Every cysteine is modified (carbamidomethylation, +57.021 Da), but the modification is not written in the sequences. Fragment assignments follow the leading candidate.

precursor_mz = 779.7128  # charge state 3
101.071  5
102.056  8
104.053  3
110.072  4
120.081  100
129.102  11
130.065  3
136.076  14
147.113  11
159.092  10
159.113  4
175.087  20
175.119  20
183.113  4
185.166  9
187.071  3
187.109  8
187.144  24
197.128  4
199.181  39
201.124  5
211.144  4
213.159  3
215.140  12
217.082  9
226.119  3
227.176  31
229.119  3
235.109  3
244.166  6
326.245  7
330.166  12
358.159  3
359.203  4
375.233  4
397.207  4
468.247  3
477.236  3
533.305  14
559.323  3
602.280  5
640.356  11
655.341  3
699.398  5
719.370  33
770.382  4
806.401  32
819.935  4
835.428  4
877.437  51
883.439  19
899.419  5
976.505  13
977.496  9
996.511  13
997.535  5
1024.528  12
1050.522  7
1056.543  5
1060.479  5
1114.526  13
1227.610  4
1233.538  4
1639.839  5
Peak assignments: 175.12 y1 +R; 533.31 y5; 719.37 y7 +GE; 806.40 y8 +S; 877.44 y9 +A; 976.51 y10 +V; 215.14 b2 +TL; 330.17 b3 +D; 477.24 b4 +F; 197.13 b2-H2O; 187.14 a2; 183.11 internal SL-H2O; 187.07 internal GE; 201.12 internal SL; 217.08 internal ES; 229.12 internal LD; 235.11 internal SF; 102.06 immonium E; 120.08 immonium F
Putative IDs:
1) TLDFFESSLSSFVASGEGSTLR (prob. 0.90)
PTMs: none
Matched intensity: 49%
Residues the ladder does not order: T1-L2, F5-F12, G16-E17, G18-L21

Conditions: The sample under study is from Trypanosoma brucei. Conditions of this sample: material: cells; time: bloodstream form. Peptides were produced with trypsin as the protease. Mass spectrometer used: Q Exactive. Processing: isotope clusters collapsed and converted to charge 1; other peaks left as measured.